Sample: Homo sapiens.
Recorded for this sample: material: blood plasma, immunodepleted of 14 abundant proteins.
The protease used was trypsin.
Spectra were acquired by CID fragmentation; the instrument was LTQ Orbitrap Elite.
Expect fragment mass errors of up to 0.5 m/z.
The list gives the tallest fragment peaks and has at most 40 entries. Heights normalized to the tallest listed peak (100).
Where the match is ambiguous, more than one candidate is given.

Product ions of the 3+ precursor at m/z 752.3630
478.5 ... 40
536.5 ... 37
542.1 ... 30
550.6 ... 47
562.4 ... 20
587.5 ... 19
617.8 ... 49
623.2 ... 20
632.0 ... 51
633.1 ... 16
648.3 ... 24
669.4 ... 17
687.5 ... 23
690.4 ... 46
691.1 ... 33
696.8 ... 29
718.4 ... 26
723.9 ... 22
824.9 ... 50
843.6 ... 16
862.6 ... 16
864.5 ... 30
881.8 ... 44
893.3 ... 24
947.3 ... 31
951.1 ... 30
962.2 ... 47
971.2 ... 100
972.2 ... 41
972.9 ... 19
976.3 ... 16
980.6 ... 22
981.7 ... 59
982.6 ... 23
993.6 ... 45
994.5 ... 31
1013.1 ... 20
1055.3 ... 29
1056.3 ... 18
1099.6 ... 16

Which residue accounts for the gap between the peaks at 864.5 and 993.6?
Gap: 129.1 | Match: glutamate (E) | Residue mass: 129.0

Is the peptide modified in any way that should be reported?
No.

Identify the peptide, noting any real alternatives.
{"GEKNFRTEHYEEQIEAFK": 0.99}

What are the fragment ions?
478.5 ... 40 [unassigned]
536.5 ... 37 [unassigned]
542.1 ... 30 [unassigned]
550.6 ... 47 [b9²⁺ or b13³⁺]
562.4 ... 20 [unassigned]
587.5 ... 19 [unassigned]
617.8 ... 49 [unassigned]
623.2 ... 20 [unassigned]
632.0 ... 51 [b10²⁺]
633.1 ... 16 [unassigned]
648.3 ... 24 [unassigned]
669.4 ... 17 [unassigned]
687.5 ... 23 [b11-H2O²⁺]
690.4 ... 46 [y16³⁺]
691.1 ... 33 [unassigned]
696.8 ... 29 [b11²⁺]
718.4 ... 26 [y6-NH3]
723.9 ... 22 [unassigned]
824.9 ... 50 [b13²⁺]
843.6 ... 16 [unassigned]
862.6 ... 16 [unassigned]
864.5 ... 30 [y7]
881.8 ... 44 [b14²⁺]
893.3 ... 24 [unassigned]
947.3 ... 31 [unassigned]
951.1 ... 30 [unassigned]
962.2 ... 47 [unassigned]
971.2 ... 100 [y15²⁺]
972.2 ... 41 [unassigned]
972.9 ... 19 [unassigned]
976.3 ... 16 [unassigned]
980.6 ... 22 [unassigned]
981.7 ... 59 [b16²⁺]
982.6 ... 23 [unassigned]
993.6 ... 45 [y8]
994.5 ... 31 [y8 isotope]
1013.1 ... 20 [unassigned]
1055.3 ... 29 [b17²⁺]
1056.3 ... 18 [unassigned]
1099.6 ... 16 [b9 or y17²⁺]

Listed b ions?
b10, b11, b13, b14, b16 and b17.

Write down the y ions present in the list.
y7, y8, y15 and y16.

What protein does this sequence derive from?
Complement component C9 (C9, P02748), residues 208 to 225.